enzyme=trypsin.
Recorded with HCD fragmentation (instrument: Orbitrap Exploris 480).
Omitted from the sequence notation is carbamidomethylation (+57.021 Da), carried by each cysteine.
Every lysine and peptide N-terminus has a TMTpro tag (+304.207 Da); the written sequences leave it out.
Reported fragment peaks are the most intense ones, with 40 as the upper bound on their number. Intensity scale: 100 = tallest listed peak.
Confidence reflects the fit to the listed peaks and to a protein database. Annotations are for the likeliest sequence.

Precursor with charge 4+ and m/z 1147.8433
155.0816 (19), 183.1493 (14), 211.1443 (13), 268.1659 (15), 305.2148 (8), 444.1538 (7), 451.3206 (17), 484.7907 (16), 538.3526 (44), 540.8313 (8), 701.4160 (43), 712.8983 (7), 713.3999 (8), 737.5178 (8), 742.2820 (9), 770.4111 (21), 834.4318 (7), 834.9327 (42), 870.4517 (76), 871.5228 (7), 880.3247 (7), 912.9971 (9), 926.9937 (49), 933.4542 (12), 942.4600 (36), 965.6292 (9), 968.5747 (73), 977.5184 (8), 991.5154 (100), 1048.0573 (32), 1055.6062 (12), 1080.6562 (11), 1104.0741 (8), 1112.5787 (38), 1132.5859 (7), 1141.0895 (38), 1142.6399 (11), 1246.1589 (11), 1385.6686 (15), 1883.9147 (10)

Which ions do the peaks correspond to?
int GP (155.0816), int PL-28 (183.1493), int PL (211.1443), int GPL (268.1659), tag ion (305.2148), int SIY[+79.9663] (444.1538), y1 (451.3206), y6(2+) (484.7907), y2 (538.3526), b4(2+) (540.8313), y3 (701.4160), b7(2+) (712.8983), b7(2+) M+1 (713.3999), b1 (737.5178), b8(2+) (770.4111), b9(2+) (834.9327), b10(2+) (870.4517), y5 (871.5228), b11(2+) (926.9937), y15-18(2+) (933.4542), y15(2+) (942.4600), b3 (965.6292), y6 (968.5747), b12(2+) (991.5154), b13(2+) (1048.0573), y7 (1055.6062), b4 (1080.6562), b14-17(2+) (1104.0741), b14(2+) (1112.5787), b15-17(2+) (1132.5859), b15(2+) (1141.0895), y8 (1142.6399), b17(2+) (1246.1589), y9 (1385.6686), y15 (1883.9147)

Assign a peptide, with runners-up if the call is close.
* KLDDQSEDEALELEGPLITPGSGSIY[+79.9663]SSPGLYSK (99%)